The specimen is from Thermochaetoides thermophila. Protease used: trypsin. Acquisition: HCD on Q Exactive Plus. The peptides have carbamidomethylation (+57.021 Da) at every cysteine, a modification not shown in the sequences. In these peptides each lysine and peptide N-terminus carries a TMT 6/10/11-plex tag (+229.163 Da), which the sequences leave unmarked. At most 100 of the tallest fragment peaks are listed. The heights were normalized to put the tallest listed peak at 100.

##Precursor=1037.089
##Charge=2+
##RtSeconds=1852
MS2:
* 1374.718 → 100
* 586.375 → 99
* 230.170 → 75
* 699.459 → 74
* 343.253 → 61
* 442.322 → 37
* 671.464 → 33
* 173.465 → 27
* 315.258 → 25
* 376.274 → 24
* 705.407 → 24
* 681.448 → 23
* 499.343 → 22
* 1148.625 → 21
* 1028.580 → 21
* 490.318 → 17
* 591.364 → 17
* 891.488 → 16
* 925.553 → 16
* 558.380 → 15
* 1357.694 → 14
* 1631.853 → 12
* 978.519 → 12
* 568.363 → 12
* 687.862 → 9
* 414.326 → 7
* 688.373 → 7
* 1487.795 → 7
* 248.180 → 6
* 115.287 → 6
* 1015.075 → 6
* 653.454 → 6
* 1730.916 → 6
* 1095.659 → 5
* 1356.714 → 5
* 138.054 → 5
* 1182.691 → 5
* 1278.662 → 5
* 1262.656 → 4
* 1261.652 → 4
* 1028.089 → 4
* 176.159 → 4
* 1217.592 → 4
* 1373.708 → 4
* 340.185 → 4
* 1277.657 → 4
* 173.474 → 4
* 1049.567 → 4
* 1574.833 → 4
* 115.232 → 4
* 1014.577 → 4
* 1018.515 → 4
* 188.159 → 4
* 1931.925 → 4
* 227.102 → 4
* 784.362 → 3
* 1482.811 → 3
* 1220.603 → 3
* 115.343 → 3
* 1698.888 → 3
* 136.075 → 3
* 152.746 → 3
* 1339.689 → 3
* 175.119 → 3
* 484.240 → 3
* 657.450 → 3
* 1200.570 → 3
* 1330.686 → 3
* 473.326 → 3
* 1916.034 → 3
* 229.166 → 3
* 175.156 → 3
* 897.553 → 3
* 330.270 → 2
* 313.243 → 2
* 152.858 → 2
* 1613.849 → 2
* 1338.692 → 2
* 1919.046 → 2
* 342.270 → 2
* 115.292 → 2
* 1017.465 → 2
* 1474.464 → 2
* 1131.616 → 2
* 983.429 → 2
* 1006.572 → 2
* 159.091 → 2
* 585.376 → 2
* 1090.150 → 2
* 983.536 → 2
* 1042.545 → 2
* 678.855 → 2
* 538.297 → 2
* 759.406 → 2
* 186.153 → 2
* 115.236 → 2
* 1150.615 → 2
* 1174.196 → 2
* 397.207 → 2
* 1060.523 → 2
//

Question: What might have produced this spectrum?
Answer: LVGSIPELGSWNTNK
Certainty: 99%
Close rivals: none in contention

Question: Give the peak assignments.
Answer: 376.27 = y1, 490.32 = y2, 591.36 = y3, 705.41 = y4, 891.49 = y5, 978.52 = y6, 1148.63 = y8, 1277.66 = y9, 1374.72 = y10, 687.86 = y10 2+, 1487.80 = y11, 1574.83 = y12, 1631.85 = y13, 1730.92 = y14, 343.25 = b1, 442.32 = b2, 499.34 = b3, 586.38 = b4, 699.46 = b5, 925.55 = b7, 1095.66 = b9, 1182.69 = b10, 1482.81 = b12, 1018.52 = y7-NH3, 1356.71 = y10-H2O, 1357.69 = y10-NH3, 678.86 = y10-H2O 2+, 1613.85 = y13-H2O, 568.36 = b4-H2O, 681.45 = b5-H2O, 315.26 = a1, 414.33 = a2, 558.38 = a4, 671.46 = a5, 897.55 = a7, 1028.09 = parent-H2O 2+, 1028.58 = parent-NH3 2+, 227.10 = PE internal, 340.19 = IPE internal, 397.21 = PELG internal, 484.24 = PELGS internal, 159.09 = immonium W, 230.17 = whole tag, 1278.66 = y9 isotope

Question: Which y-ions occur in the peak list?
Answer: y1, y2, y3, y4, y5, y6, y8, y9, y10, y11, y12, y13 and y14.